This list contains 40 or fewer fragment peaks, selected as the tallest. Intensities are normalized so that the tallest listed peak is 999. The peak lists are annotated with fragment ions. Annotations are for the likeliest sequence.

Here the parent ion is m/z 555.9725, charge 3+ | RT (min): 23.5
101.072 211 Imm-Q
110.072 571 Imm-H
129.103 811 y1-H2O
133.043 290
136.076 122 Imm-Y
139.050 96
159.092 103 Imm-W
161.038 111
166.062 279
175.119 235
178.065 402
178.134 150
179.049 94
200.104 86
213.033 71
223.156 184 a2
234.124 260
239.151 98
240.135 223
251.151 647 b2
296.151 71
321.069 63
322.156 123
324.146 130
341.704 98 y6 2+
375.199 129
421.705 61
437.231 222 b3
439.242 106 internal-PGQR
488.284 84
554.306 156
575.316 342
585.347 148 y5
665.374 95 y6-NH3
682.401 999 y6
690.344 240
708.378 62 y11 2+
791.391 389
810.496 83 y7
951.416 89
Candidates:
1. LHWYQQKPGQRPK, strong, 90%
Molecular formula: C77H116N24O18; Intensity explained: 51%; Stretches of unproven order: L1-H2, Y4-Q6, G9-K13

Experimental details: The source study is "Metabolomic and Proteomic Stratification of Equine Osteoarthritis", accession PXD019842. Sample from Equus caballus. Synovial fluid from horses with varying osteoarthritis severity was analysed by label-free proteomics, both native and after ProteoMiner depletion. The study aims to find protein markers that stratify osteoarthritis severity. Sample conditions: material: synovial fluid; extract: native (no depletion). The protease here was trypsin. The instrument in this experiment was Q Exactive.